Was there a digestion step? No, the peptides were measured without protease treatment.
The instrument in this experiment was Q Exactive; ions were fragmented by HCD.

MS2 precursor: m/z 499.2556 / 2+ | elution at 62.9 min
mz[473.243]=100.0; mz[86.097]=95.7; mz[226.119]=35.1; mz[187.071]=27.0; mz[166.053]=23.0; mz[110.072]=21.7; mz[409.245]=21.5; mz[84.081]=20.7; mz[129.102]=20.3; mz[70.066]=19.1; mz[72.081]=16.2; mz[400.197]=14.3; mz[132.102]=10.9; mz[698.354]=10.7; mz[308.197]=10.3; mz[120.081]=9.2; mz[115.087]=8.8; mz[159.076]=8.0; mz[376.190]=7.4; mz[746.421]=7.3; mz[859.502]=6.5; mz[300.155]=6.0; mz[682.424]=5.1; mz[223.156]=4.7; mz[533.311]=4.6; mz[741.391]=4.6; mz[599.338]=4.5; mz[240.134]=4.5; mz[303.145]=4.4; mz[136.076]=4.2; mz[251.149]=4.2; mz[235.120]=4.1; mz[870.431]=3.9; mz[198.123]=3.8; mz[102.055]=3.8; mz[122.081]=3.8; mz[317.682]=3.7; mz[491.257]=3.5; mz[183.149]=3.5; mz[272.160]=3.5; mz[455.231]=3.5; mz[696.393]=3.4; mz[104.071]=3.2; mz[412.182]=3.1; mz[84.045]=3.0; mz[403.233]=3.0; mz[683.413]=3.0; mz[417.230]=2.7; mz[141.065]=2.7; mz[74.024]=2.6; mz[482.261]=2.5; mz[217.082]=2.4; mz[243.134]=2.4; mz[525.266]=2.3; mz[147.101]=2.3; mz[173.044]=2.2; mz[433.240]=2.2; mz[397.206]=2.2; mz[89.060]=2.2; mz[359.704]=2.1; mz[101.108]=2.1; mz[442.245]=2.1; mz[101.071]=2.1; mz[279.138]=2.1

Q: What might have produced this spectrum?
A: GEIPQPPLM(+15.99) - 99%

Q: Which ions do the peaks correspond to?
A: 166.053 [y1], 279.138 [y2], 376.190 [y3], 473.243 [y4], 698.354 [y6], 187.071 [b2], 300.155 [b3], 397.206 [b4], 525.266 [b5], 409.245 [y4-64], 455.231 [y4-18], 159.076 [a2], 272.160 [a3], 198.123 [int(PQ-28)], 226.119 [int(PQ)], 243.134 [int(EI)], 308.197 [int(PPL)], 533.311 [int(PQPPL)], 70.066 [immonium P], 84.045 [immonium E-18], 86.097 [immonium L/I], 101.071 [immonium Q], 102.055 [immonium E]
Likely co-fragmented peptide: KELEVPHF, 2+, precursor 499.77. Ions: 303.145 [y2], 400.197 [y3], 599.338 [b5], 696.393 [b6], 741.391 [y6], 870.431 [y7]